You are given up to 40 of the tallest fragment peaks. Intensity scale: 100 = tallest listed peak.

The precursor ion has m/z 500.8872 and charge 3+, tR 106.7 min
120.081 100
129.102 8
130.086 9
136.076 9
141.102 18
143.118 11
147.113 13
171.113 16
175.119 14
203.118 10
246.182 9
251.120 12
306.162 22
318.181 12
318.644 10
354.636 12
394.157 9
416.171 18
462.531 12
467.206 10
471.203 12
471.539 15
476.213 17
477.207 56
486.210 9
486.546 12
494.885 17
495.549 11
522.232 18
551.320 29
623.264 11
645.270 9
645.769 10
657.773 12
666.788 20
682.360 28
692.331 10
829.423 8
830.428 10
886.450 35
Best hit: APSWIDTGLSEMR + a calcium ion in place of two protons (+37.947 Da) (site open) (0.90)
Observed mass: 1499.640 Da
Fragment matches:
| m/z | ion |
|---|---|
| 141.102 | a2 |
| 175.119 | y1 |
| 306.162 | y2 |
| 477.207 | y12+++ |
| 494.885 | prec-H2O+++ |
| 522.232 | y4 |
| 623.264 | y10++ |
| 657.773 | y11-H2O++ |
| 666.788 | y11++ |
| 692.331 | y6 |

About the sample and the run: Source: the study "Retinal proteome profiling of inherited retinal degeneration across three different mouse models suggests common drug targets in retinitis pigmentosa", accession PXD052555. The origin of the sample is Mus musculus. Recorded for this sample: material: retina; genotype: Pde6b rd10 homozygous; health: retinitis pigmentosa model; time: postnatal day 38; setting: dark rearing to postnatal day 28, then cyclic light rearing for 9 days; sex: female. Digestion enzyme: trypsin. Spectra were acquired by HCD fragmentation; the instrument was Q Exactive.